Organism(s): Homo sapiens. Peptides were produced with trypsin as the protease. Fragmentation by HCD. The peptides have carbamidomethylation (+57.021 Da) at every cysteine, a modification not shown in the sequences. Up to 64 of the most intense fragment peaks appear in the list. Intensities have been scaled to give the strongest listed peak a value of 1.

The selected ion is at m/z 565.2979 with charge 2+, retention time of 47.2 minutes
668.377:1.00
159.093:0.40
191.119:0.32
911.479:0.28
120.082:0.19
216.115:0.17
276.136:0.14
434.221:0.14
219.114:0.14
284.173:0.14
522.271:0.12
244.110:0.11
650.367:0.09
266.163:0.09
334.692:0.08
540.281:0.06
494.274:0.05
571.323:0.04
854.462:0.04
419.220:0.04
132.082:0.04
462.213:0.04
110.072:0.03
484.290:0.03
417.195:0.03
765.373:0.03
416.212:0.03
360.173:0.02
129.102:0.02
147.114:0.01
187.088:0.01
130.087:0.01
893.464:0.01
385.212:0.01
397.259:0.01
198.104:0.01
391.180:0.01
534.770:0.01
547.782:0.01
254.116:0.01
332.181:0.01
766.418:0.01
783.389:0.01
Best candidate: AFGWPSSLHK
Confidence: firm, 99%
Modifications: none; Molecular formula: C54H76N14O13; Mass error: +8.5 ppm; Explained intensity: 92%; Backbone bonds with an ion: 8 of 9; Organism: Homo sapiens; Observed mass: 1128.581 Da; Residues whose order the peaks leave open: A1-F2
Annotation: 110.07 [imm H]; 120.08 [imm F]; 129.10 [y1-H2O]; 130.09 [y1-NH3]; 147.11 [y1]; 159.09 [imm W]; 191.12 [a2]; 216.12 [GW-CO internal]; 219.11 [b2]; 244.11 [GW internal]; 266.16 [y2-H2O]; 276.14 [b3]; 284.17 [y2]; 334.69 [y6(2+)]; 385.21 [PSSL internal]; 391.18 [FGW internal]; 397.26 [y3]; 419.22 [y7-NH3(2+)]; 434.22 [a4]; 462.21 [b4]; 484.29 [y4]; 522.27 [PSSLH internal]; 571.32 [y5]; 650.37 [y6-H2O]; 668.38 [y6]; 854.46 [y7]; 893.46 [y8-H2O]; 911.48 [y8]